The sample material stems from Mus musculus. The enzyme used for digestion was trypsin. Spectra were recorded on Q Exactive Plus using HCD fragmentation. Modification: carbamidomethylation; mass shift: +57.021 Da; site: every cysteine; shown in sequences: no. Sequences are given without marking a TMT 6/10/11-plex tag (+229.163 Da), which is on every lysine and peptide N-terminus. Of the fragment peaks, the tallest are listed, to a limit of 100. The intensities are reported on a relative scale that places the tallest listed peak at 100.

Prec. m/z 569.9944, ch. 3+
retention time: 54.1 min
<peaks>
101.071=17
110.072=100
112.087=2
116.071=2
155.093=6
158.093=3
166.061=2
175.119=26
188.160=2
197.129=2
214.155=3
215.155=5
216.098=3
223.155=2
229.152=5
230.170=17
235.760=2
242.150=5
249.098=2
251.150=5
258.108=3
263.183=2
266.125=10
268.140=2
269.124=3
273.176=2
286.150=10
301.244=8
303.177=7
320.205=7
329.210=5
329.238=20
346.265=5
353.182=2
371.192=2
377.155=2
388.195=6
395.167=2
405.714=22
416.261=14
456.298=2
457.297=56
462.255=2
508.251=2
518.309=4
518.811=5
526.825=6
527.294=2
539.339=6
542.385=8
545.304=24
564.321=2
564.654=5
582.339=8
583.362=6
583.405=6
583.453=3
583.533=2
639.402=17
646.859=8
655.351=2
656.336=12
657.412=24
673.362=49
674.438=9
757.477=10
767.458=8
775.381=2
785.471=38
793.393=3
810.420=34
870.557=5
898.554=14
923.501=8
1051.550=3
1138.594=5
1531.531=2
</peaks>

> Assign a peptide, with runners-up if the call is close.
VQISQLHQEIQR (99%)

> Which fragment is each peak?
imm(Q) 101.071 | imm(H) 110.072 | imm(R-NH3) 112.087 | y1-NH3 158.093 | y1 175.119 | internal-QI-CO 214.155 | internal-SQ 216.098 | internal-LH-CO 223.155 | tag ion 230.170 | internal-QI 242.150 | internal-LH 251.150 | internal-QE 258.108 | internal-HQ 266.125 | y2-NH3 286.150 | a1 301.244 | y2 303.177 | b1 329.238 | internal-QEI-H2O 353.182 | internal-QEI 371.192 | internal-HQE-H2O 377.155 | internal-HQE 395.167 | y6(2+) 405.714 | y3 416.261 | b2 457.297 | y7(2+) 462.255 | internal-LHQE 508.251 | b7(2+) 518.309 | b7(2+) iso1 518.811 | y4-H2O 527.294 | a3 542.385 | y4 545.304 | precursor-NH3(3+) 564.321 | b8(2+) 582.339 | b4-H2O 639.402 | b9(2+) 646.859 | y5-H2O 655.351 | y5-NH3 656.336 | b4 657.412 | y5 673.362 | a5 757.477 | b5-H2O 767.458 | b5 785.471 | y6-NH3 793.393 | y6 810.420 | a6 870.557 | b6 898.554 | y7 923.501 | y9 1138.594

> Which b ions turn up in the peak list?
b1, b2, b4, b5, b6, b7, b8 and b9.